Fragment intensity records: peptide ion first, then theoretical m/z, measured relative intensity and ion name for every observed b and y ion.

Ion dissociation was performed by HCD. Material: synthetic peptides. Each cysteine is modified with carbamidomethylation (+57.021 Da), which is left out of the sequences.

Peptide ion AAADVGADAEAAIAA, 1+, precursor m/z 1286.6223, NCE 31
* 329.1456/546 [b4]
* 428.2140/333 [b5]
* 485.2354/470 [b6]
* 556.2725/521 [b7]
* 671.2995/597 [b8]
* 742.3366/317 [b9]
* 871.3792/927 [b10]
* 942.4163/1000 [b11]
* 1013.4534/416 [b12]

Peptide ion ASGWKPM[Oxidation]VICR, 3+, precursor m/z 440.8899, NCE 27
* 159.0764/272 [b2]
* 175.1190/83 [y1]
* 335.1496/61 [y2]
* 396.1988/125 [y6^2+]
* 448.2337/67 [y3]
* 460.2462/413 [y7^2+]
* 547.3021/54 [y4]
* 553.2859/151 [y8^2+]
* 581.7966/859 [y9^2+]
* 625.3126/746 [y10^2+]
* 791.3903/1000 [y6]
* 919.4852/71 [y7]

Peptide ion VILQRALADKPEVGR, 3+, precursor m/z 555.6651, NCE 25
* 175.1190/13 [y1]
* 213.1598/236 [b2]
* 232.1404/13 [y2]
* 279.1557/254 [y5^2+]
* 326.2438/19 [b3]
* 331.2088/60 [y3]
* 341.2239/23 [b6^2+]
* 343.2032/271 [y6^2+]
* 397.7660/12 [b7^2+]
* 400.7167/33 [y7^2+]
* 433.2845/7 [b8^2+]
* 436.2352/28 [y8^2+]
* 460.2514/57 [y4]
* 490.7980/17 [b9^2+]
* 492.7773/14 [y9^2+]
* 554.8455/93 [b10^2+]
* 557.3042/1000 [y5]
* 603.3719/25 [b11^2+]
* 606.3464/33 [y11^2+]
* 610.4035/20 [b5]
* 667.8932/23 [b12^2+]
* 670.3757/121 [y12^2+]
* 681.4406/48 [b6]
* 685.3992/48 [y6]
* 726.9177/898 [y13^2+]
* 745.9381/11 [b14^2+]
* 783.4597/171 [y14^2+]
* 794.5247/90 [b7]
* 800.4261/57 [y7]
* 865.5618/93 [b8]
* 871.4632/41 [y8]
* 980.5887/241 [b9]
* 1108.6837/69 [b10]

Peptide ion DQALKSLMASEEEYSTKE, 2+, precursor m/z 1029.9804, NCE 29
* 244.0928/499 [b2]
* 276.1554/303 [y2]
* 315.1299/1000 [b3]
* 377.2031/160 [y3]
* 428.2140/241 [b4]
* 464.2351/300 [y4]
* 627.2985/216 [y5]
* 643.3409/219 [b6]
* 816.3771/224 [y14^2+]
* 908.4377/267 [y16^2+]
* 972.4670/172 [y17^2+]
* 1172.4954/176 [y10]
* 1303.5359/249 [y11]
* 1416.6199/156 [y12]
* 1503.6520/240 [y13]

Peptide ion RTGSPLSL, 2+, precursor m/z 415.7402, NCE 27
* 132.1019/370 [y1]
* 201.6084/6 [b4^2+]
* 219.1339/682 [y2]
* 250.1348/120 [b5^2+]
* 258.1561/4 [b2]
* 306.6768/13 [b6^2+]
* 315.1775/9 [b3]
* 350.1928/103 [b7^2+]
* 402.2096/455 [b4]
* 429.2708/13 [y4]
* 499.2623/34 [b5]
* 612.3464/1000 [b6]
* 699.3784/459 [b7]

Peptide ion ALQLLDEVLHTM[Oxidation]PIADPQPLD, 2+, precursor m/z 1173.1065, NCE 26
* 185.1284/18 [b2]
* 247.1288/50 [y2]
* 313.1870/65 [b3]
* 344.1816/1000 [y3]
* 426.2711/54 [b4]
* 472.2402/37 [y4]
* 539.3552/38 [b5]
* 569.2930/335 [y5]
* 654.3821/18 [b6]
* 684.3199/207 [y6]
* 690.8632/17 [b12^2+]
* 755.3570/66 [y7]
* 783.4247/26 [b7]
* 831.4502/16 [b15^2+]
* 882.4931/49 [b8]
* 888.9637/17 [b16^2+]
* 965.4938/191 [y9]
* 995.5771/32 [b9]
* 1001.5193/22 [b18^2+]
* 1050.0457/15 [b19^2+]
* 1106.5878/12 [b20^2+]
* 1132.6361/50 [b10]
* 1213.5769/15 [y11]
* 1233.6837/49 [b11]
* 1350.6359/39 [y12]
* 1380.7191/221 [b12]
* 1463.7198/42 [y13]
* 1590.8560/149 [b14]
* 1661.8931/201 [b15]
* 1776.9200/168 [b16]

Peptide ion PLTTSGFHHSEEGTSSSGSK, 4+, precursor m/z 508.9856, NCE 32
* 147.1128/245 [y1]
* 211.1441/420 [b2]
* 234.1448/118 [y2]
* 276.6348/39 [y6^2+]
* 291.1663/264 [y3]
* 312.1918/148 [b3]
* 327.1587/49 [y7^2+]
* 378.1983/513 [y4]
* 398.8561/195 [b11^3+]
* 441.8703/114 [b12^3+]
* 460.8775/106 [b13^3+]
* 465.2303/706 [y5]
* 489.7432/55 [b9^2+]
* 494.5600/47 [b14^3+]
* 533.2593/66 [b10^2+]
* 552.2624/1000 [y6]
* 597.7805/206 [b11^2+]
* 653.3101/199 [y7]
* 662.3018/187 [b12^2+]
* 690.8126/299 [b13^2+]
* 710.3315/245 [y8]
* 767.3318/46 [y15^2+]
* 810.8479/109 [y16^2+]
* 839.3741/55 [y9]
* 841.4203/117 [b8]
* 861.3717/80 [y17^2+]

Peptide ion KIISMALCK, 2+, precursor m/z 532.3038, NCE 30
* 147.1128/92 [y1]
* 242.1863/117 [b2]
* 307.1435/295 [y2]
* 355.2704/76 [b3]
* 420.2275/105 [y3]
* 491.2646/113 [y4]
* 573.3429/21 [b5]
* 622.3051/101 [y5]
* 644.3800/48 [b6]
* 709.3372/419 [y6]
* 757.4641/71 [b7]
* 822.4212/1000 [y7]
* 917.4947/38 [b8]
* 935.5052/376 [y8]

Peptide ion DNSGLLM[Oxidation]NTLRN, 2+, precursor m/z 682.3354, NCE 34
* 133.0608/578 [y1]
* 230.0771/984 [b2]
* 289.1619/567 [y2]
* 317.1092/191 [b3]
* 374.1306/408 [b4]
* 382.6896/69 [y6^2+]
* 402.2459/331 [y3]
* 439.2317/193 [y7^2+]
* 487.2147/230 [b5]
* 495.7737/39 [y8^2+]
* 503.2936/370 [y4]
* 567.8004/56 [y10^2+]
* 616.3086/77 [b11^2+]
* 617.3365/859 [y5]
* 624.8219/141 [y11^2+]
* 747.3342/200 [b7]
* 764.3719/1000 [y6]
* 877.4560/1000 [y7]
* 990.5401/169 [y8]
* 1047.5615/356 [y9]
* 1134.5936/147 [y10]